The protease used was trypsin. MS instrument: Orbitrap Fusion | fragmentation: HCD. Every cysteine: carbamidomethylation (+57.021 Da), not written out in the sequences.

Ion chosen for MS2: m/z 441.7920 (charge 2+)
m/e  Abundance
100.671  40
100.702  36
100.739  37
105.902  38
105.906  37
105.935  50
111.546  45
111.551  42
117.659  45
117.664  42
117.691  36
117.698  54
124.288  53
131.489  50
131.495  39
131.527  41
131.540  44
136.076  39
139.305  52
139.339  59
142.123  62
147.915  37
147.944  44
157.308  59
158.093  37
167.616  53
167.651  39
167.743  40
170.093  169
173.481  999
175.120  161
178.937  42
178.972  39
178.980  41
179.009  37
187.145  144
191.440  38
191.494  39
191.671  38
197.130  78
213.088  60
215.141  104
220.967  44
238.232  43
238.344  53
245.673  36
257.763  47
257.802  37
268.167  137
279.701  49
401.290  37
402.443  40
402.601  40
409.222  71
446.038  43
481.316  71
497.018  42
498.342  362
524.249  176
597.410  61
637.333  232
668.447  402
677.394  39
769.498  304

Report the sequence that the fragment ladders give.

The precursor ion (m/z 441.7920, charge 2+) has a neutral mass of 881.569 Da.

y ladder (C-terminus first), start = water + proton (19.018):
y1 175.120: +156.102 = R
y3 401.290: +226.170 = perhaps L/I + L/I
y4 498.342: +97.052 = P
y5 597.410: +99.068 = V
y6 668.447: +71.037 = A
y7 769.498: +101.051 = T
Mass difference, last y ion to MH+: 113.08 = L/I

Putting the steps together: LTAVP<gap 226.170>R. This is not a full sequence. L stands for leucine or isoleucine, which have the same mass.

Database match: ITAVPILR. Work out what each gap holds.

Gap 226.170 -> IL (226.168)
Its calculated mass is 881.570 Da, and the precursor gives 881.569.

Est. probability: 99%
Peak labels: 158.093 [y1-NH3] | 175.120 [y1] | 187.145 [a2] | 197.130 [b2-H2O] | 215.141 [b2] | 268.167 [b3-H2O] | 401.290 [y3] | 481.316 [y4-NH3] | 498.342 [y4] | 597.410 [y5] | 668.447 [y6] | 769.498 [y7]